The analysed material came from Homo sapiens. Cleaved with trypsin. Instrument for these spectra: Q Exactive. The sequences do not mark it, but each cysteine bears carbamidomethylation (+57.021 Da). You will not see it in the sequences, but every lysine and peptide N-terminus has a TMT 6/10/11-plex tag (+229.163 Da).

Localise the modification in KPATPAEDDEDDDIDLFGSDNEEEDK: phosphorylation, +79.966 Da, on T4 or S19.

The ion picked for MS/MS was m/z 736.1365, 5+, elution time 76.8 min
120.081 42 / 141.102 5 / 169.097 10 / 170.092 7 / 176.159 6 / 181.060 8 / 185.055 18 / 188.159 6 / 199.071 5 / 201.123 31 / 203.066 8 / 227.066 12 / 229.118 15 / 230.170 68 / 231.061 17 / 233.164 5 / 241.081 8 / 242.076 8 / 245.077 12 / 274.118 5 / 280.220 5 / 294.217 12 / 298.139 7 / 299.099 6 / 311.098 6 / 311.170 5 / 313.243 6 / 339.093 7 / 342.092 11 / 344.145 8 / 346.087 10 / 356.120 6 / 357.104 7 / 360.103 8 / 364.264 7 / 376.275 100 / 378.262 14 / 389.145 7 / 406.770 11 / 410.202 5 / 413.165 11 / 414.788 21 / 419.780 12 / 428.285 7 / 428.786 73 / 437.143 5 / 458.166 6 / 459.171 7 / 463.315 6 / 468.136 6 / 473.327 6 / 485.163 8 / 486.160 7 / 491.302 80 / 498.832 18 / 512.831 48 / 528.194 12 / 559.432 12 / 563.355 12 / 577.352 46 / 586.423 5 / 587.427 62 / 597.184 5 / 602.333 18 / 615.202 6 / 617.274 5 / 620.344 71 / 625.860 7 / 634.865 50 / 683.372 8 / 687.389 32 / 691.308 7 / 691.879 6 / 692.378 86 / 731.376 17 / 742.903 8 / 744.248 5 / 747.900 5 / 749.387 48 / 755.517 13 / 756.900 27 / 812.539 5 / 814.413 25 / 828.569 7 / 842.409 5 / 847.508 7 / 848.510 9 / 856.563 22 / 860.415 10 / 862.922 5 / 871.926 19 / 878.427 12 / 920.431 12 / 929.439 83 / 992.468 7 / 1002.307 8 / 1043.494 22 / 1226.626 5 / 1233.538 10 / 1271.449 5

The ions b4 2+ at 428.786, b9 2+ at 692.378 and b13 2+ at 929.439 fit S19 and not T4. The site is S19: KPATPAEDDEDDDIDLFGS[+79.9663]DNEEEDK.

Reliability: confident, 99%
Fragment matches: 376.28: y1, 491.30: y2, 620.34: y3, 749.39: y4, 878.43: y5, 992.47: y6, 587.43: b1, 294.22: b1 2+, 755.52: b3, 378.26: b3 2+, 856.56: b4, 428.79: b4 2+, 512.83: b6 2+, 577.35: b7 2+, 634.87: b8 2+, 692.38: b9 2+, 756.90: b10 2+, 814.41: b11 2+, 871.93: b12 2+, 929.44: b13 2+, 1043.49: b15 2+, 602.33: y3-H2O, 731.38: y4-H2O, 860.42: y5-H2O, 1233.54: y9-H3PO4, 617.27: y9-H3PO4 2+, 419.78: b4-H2O 2+, 625.86: b8-H2O 2+, 683.37: b9-H2O 2+, 747.90: b10-H2O 2+, 862.92: b12-H2O 2+, 920.43: b13-H2O 2+, 559.43: a1, 828.57: a4, 141.10: internal PA-CO, 169.10: internal PA, 201.12: internal DI-CO, 203.07: internal DD-CO, 227.07: internal ED-H2O, 229.12: internal DI, 231.06: internal DD, 245.08: internal ED, 298.14: internal PAE, 342.09: internal EDD-H2O, 344.15: internal DDI, 346.09: internal DDD, 360.10: internal EDD, 413.17: internal PAED, 459.17: internal DDDI, 528.19: internal PAEDD, 120.08: imm F, 230.17: cleaved tag